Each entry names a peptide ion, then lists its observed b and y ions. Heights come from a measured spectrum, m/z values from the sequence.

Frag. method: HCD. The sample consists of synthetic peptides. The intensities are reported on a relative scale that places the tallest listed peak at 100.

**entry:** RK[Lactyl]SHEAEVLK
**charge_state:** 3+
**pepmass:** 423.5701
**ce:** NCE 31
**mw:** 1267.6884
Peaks
455.723   100 [b7++]; 147.113   51 [y1+]; 505.257   30 [b8++]
581.315   24 [b4+]; 355.683   19 [b5++]; 391.201   18 [b6++]
291.161   14 [b4++]; 559.345   12 [y5+]; 260.197   10 [y2+]
688.388   9 [y6+]; 444.257   6 [b3+]; 910.438   4 [b7+]
413.227   4 [y7++]; 488.308   3 [y4+]; 359.265   3 [y3+]
561.799   3 [b9++]; 1009.506   2 [b8+]; 710.358   2 [b5+]
280.176   1 [y5++]; 781.395   1 [b6+]; 344.697   1 [y6++]
825.446   1 [y7+]
END

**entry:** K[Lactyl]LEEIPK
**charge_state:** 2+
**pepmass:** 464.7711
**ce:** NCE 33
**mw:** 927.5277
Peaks
244.166   100 [y2+]; 615.335   26 [y5+]; 728.419   18 [y6+]
314.207   16 [b2+]; 572.293   16 [b4+]; 443.250   13 [b3+]
147.113   13 [y1+]; 357.250   8 [y3+]; 486.292   3 [y4+]
685.377   2 [b5+]
END

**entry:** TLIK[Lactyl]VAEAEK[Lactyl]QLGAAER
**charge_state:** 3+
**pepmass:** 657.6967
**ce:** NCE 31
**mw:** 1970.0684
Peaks
503.257   100 [y5+]; 175.119   51 [y1+]; 616.341   43 [y6+]
744.400   32 [y7+]; 215.139   29 [b2+]; 528.339   28 [b4+]
627.408   27 [b5+]; 514.287   24 [b9++]; 375.199   18 [y3+]
446.236   16 [y4+]; 698.445   11 [b6+]; 314.207   10 [b5++]
1027.567   10 [b9+]; 304.162   8 [y2+]; 944.516   6 [y8+]
1073.559   4 [y9+]; 1144.596   4 [y10+]; 472.762   3 [y8++]
537.283   3 [y9++]; 827.487   2 [b7+]; 372.704   2 [y7++]
1355.742   2 [b11+]; 935.518   1 [y16++]; 1273.638   1 [y11+]
188.103   1 [y3++]; 449.766   1 [b8++]; 1443.744   1 [y13+]
763.427   1 [b13++]; 252.132   1 [y5++]; 308.674   1 [y6++]
414.247   1 [b7++]
END

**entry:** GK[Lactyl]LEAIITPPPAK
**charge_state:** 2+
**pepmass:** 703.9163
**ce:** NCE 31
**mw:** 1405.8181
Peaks
509.308   100 [y5+]; 258.145   71 [b2+]; 610.356   26 [y6+]
1149.688   26 [y11+]; 1036.604   24 [y10+]; 371.229   24 [b3+]
412.255   23 [y4+]; 723.440   16 [y7+]; 836.524   15 [y8+]
907.561   15 [y9+]; 571.309   13 [b5+]; 147.113   11 [y1+]
218.150   6 [y2+]; 500.271   4 [b4+]; 684.393   4 [b6+]
675.406   3 [y12++]; 1260.720   1 [b12+]
END

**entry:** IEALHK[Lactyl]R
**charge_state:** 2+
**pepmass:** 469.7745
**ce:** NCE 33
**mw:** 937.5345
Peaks
696.415   100 [y5+]; 825.458   60 [y6+]; 512.294   53 [y3+]
243.134   47 [b2+]; 175.119   30 [y1+]; 625.378   27 [y4+]
348.711   19 [y5++]; 314.171   19 [b3+]; 375.235   17 [y2+]
413.233   16 [y6++]; 313.193   12 [y4++]
END

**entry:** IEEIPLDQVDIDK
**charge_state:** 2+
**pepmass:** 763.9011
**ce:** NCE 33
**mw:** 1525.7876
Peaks
1042.542   100 [y9+]; 243.134   70 [b2+]; 372.177   70 [b3+]
521.774   12 [y9++]; 490.251   11 [y4+]; 832.405   10 [y7+]
717.378   6 [y6+]; 945.489   6 [y8+]; 1155.626   6 [y10+]
1284.668   6 [y11+]; 589.319   6 [y5+]; 262.140   4 [y2+]
147.113   4 [y1+]; 375.224   3 [y3+]; 485.261   2 [b4+]
1413.711   1 [y12+]; 578.316   1 [y10++]
END

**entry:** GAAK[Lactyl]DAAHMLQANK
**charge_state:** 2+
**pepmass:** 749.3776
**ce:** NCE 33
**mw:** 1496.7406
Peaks
261.156   100 [y2+]; 1098.536   97 [y10+]; 1038.504   88 [b10+]
147.113   83 [y1+]; 841.435   80 [y7+]; 332.193   72 [y3+]
983.509   66 [y9+]; 129.066   56 [b2+]; 925.420   54 [b9+]
1166.562   54 [b11+]; 794.379   52 [b8+]; 912.472   51 [y8+]
685.348   49 [y12++]; 460.251   43 [y4+]; 649.830   42 [y11++]
704.376   41 [y6+]; 1237.599   41 [b12+]; 573.336   38 [y5+]
1298.652   31 [y11+]; 200.103   23 [b3+]; 657.320   21 [b7+]
400.219   20 [b4+]; 515.246   19 [b5+]; 397.693   13 [b8++]
END

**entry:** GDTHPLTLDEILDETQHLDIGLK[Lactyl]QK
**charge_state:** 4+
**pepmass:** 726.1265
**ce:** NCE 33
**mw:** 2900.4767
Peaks
1079.500   100 [b10+]; 855.457   78 [y14++]; 798.915   54 [y13++]
950.458   45 [b9+]; 835.431   32 [b8+]; 873.504   31 [y7+]
645.393   28 [y5+]; 758.477   28 [y6+]; 147.113   27 [y1+]
1192.584   27 [b11+]; 475.287   25 [y3+]; 722.347   25 [b7+]
986.588   24 [y8+]; 1123.647   22 [y9+]; 411.162   20 [b4+]
275.171   18 [y2+]; 621.299   16 [b6+]; 676.880   16 [y11++]
562.327   14 [y9++]; 741.402   13 [y12++]; 911.999   11 [y15++]
727.386   10 [y18+++]; 540.254   7 [b10++]
END

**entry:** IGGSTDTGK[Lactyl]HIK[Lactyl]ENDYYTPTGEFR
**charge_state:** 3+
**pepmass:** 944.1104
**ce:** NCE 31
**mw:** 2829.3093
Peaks
706.352   100 [y6+]; 807.400   49 [y7+]; 970.463   37 [y8+]
171.113   25 [b2+]; 971.453   24 [y15++]; 322.187   20 [y2+]
1359.120   19 [y23++]; 1133.526   18 [y9+]; 353.680   17 [y6++]
228.134   15 [b3+]; 609.299   11 [y5+]; 849.402   9 [b15++]
315.166   9 [b4+]; 1026.485   8 [b10+]; 175.119   8 [y1+]
508.251   8 [y4+]; 1150.545   7 [y18++]; 1691.755   7 [y13+]
1362.596   7 [y11+]; 1258.582   7 [y20++]; 1491.639   6 [y12+]
1208.059   6 [y19++]; 1248.553   6 [y10+]; 531.241   6 [b6+]
1330.609   5 [y22++]; 404.203   5 [y7++]; 670.346   4 [b12++]
1100.021   3 [y17++]; 1339.685   3 [b12+]; 930.934   3 [b16++]
1139.569   2 [b11+]; 632.289   2 [b7+]; 451.230   2 [y3+]
513.746   2 [b10++]; 1071.510   2 [y16++]; 846.381   2 [y13++]
1062.990   2 [b18++]; 791.889   2 [b14++]; 1302.098   2 [y21++]
445.217   1 [b9++]; 1012.466   1 [b17++]; 1328.606   1 [b23++]
902.923   1 [y14++]; 1468.728   1 [b13+]; 1804.839   1 [y14+]
570.288   1 [b11++]; 1941.898   1 [y15+]; 416.214   1 [b5+]
1190.551   1 [b21++]; 1860.861   1 [b16+]; 734.868   1 [b13++]
226.119   1 [y3++]; 889.426   1 [b9+]
END

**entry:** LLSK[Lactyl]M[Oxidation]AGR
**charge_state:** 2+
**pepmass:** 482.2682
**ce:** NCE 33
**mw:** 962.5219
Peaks
737.361   100 [y6+]; 450.213   26 [y4+]; 227.175   23 [b2+]
850.445   18 [y7+]; 650.329   15 [y5+]; 369.184   13 [y6++]
303.178   11 [y3+]; 175.119   10 [y1+]; 425.726   10 [y7++]
325.668   8 [y5++]; 232.140   7 [y2+]; 314.207   2 [b3+]
END

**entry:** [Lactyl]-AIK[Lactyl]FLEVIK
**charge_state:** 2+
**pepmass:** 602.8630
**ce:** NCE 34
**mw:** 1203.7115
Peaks
748.460   100 [y6+]; 948.576   67 [y7+]; 457.266   48 [b3+]
147.113   47 [y1+]; 601.392   40 [y5+]; 260.197   34 [y2+]
488.308   33 [y4+]; 257.150   26 [b2+]; 359.265   26 [y3+]
604.334   18 [b4+]; 474.792   13 [y7++]; 1061.661   9 [y8+]
144.066   6 [b1+]; 531.334   5 [y8++]; 717.418   4 [b5+]
END

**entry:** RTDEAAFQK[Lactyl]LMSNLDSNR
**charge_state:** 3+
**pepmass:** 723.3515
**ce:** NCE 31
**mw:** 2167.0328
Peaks
936.420   100 [y8+]; 560.275   53 [b9++]; 805.380   50 [y7+]
919.427   35 [b8+]; 644.300   34 [b6+]; 376.194   24 [y3+]
1049.504   21 [y9+]; 1119.543   19 [b9+]; 491.221   18 [y4+]
718.348   17 [y6+]; 791.368   14 [b7+]; 604.305   12 [y5+]
1232.627   11 [b10+]; 1249.620   10 [y10+]; 573.263   8 [b5+]
175.119   7 [y1+]; 502.226   6 [b4+]; 373.183   4 [b3+]
616.817   3 [b10++]; 460.217   3 [b8++]; 525.256   3 [y9++]
289.162   3 [y2+]; 682.337   2 [b11++]; 396.188   2 [b7++]
625.314   2 [y10++]; 839.417   1 [b14++]; 1377.679   1 [y11+]
322.654   1 [b6++]; 1006.473   1 [y17++]; 468.714   1 [y8++]
258.156   1 [b2+]; 1363.667   1 [b11+]; 725.853   1 [b12++]
898.436   1 [y15++]; 997.468   1 [b17++]; 403.194   1 [y7++]
1524.748   1 [y12+]; 287.135   1 [b5++]; 689.343   1 [y11++]
1564.742   1 [b13+]; 188.601   1 [y3++]
END

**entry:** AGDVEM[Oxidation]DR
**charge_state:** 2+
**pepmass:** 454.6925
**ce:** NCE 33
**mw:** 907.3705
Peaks
175.119   100 [y1+]; 129.066   11 [b2+]; 290.146   5 [y2+]
343.161   5 [b4+]; 244.093   5 [b3+]
END

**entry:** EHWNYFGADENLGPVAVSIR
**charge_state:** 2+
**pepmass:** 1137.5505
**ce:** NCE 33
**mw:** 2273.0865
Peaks
175.119   100 [y1+]; 798.483   17 [y8+]; 267.109   16 [b2+]
288.203   16 [y2+]; 375.235   13 [y3+]; 545.341   10 [y5+]
911.567   8 [y9+]
END